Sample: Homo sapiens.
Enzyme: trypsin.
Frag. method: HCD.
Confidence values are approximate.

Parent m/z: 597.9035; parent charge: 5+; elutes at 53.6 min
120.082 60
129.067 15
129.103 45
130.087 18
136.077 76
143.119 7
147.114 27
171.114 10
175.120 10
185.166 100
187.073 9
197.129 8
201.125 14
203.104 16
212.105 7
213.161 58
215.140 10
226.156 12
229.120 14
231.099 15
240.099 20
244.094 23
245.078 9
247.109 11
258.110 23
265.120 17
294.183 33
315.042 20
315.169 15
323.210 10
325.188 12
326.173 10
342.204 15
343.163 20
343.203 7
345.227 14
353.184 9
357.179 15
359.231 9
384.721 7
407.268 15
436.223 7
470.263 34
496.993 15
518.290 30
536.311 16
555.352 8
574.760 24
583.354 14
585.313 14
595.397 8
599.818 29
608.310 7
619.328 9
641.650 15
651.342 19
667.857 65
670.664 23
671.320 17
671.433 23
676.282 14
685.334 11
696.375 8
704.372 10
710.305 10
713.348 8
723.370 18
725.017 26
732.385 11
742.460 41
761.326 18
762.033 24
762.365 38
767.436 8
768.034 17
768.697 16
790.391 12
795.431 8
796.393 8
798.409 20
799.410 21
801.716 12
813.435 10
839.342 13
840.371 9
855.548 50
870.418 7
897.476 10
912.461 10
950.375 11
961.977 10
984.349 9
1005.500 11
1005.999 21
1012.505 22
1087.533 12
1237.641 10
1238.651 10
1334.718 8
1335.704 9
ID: LVEQLTEYSTDKDEPPKDVFDELFK
Probability correct: 99%
Modified residues: none
Molecular formula: C135H205N29O47
Monoisotopic mass: 2984.4543 Da
Precursor error: +9.0 ppm
Explained intensity: 59%
Protein match: Gamma-parvin (PARVG, Q9HBI0)
Precursor neutral mass: 2984.481 Da
Order not fixed by the main ion series: L1-V2, T10-D13, P16-K17
Fragment ions: Imm-F = 120.082, y1-18 = 129.103, y1-17 = 130.087, Imm-Y = 136.077, y1 = 147.114, a2 = 185.166, int. LT-18 = 197.129, int. VE-28 = 201.125, int. TE-28 = 203.104, b2 = 213.161, int. LT = 215.140, int. PK = 226.156, int. VE = 229.120, int. TE = 231.099, int. EQ-18 = 240.099, int. DE = 245.078, int. EQ = 258.110, y2 = 294.183, int. PPK = 323.210, y5(2+) = 326.173, b3 = 342.204, int. VEQ = 357.179, y3 = 407.268, b4 = 470.263, y4 = 536.311, a5 = 555.352, b5 = 583.354, y10(2+) = 619.328, y16(3+) = 641.650, y5 = 651.342, y11(2+) = 667.857, y17(3+) = 670.664, y12-18(2+) = 723.370, y18(3+) = 725.017, y12(2+) = 732.385, y19(3+) = 768.034, b7-18 = 795.431, y6 = 798.409, y6+i = 799.410, y20(3+) = 801.716, b7 = 813.435, y7 = 897.476, y16(2+) = 961.977, y17(2+) = 1005.500, y17(2+)+i = 1005.999, y8 = 1012.505, y10 = 1237.641, y10+i = 1238.651, y11 = 1334.718